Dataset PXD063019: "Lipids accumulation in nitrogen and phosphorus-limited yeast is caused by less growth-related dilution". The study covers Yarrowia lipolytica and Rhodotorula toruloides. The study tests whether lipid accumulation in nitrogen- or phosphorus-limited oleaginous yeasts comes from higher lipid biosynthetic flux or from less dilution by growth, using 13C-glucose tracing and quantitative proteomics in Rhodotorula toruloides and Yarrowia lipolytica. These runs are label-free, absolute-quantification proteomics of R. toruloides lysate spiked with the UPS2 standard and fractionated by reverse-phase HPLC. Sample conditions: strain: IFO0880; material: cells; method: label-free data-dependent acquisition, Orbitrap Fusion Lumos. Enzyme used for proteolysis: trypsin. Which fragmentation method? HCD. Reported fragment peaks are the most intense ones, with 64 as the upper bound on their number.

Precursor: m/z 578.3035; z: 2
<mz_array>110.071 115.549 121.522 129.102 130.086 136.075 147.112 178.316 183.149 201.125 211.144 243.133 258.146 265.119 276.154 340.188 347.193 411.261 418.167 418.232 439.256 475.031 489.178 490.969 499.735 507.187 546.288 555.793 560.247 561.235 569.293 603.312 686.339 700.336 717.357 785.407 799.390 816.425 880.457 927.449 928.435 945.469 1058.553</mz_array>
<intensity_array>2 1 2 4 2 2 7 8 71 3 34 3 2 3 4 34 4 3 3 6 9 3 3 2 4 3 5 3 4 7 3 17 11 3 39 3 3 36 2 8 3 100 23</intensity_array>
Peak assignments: 129.102 [y1-H2O], 130.086 [y1-NH3], 147.112 [y1], 183.149 [a2], 211.144 [b2], 243.133 [int IE], 258.146 [y2-H2O], 276.154 [y2], 340.188 [b3], 347.193 [y3], 411.261 [a4], 418.232 [y4], 439.256 [b4], 546.288 [y6], 603.312 [y7], 700.336 [y8-NH3], 717.357 [y8], 799.390 [y9-NH3], 816.425 [y9], 880.457 [b10], 927.449 [y10-H2O], 928.435 [y10-NH3], 945.469 [y10], 1058.553 [y11]
Assignment: PIEVNGGAAAEK (very strong, 99%)
Modifications: none
Chemical formula: C49H82N14O18
Matched intensity: 86%
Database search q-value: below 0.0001
Precursor neutral mass: 1154.592 Da
Peptide ends: one end was not made by the enzyme
Order not fixed by the main ion series: G7-A8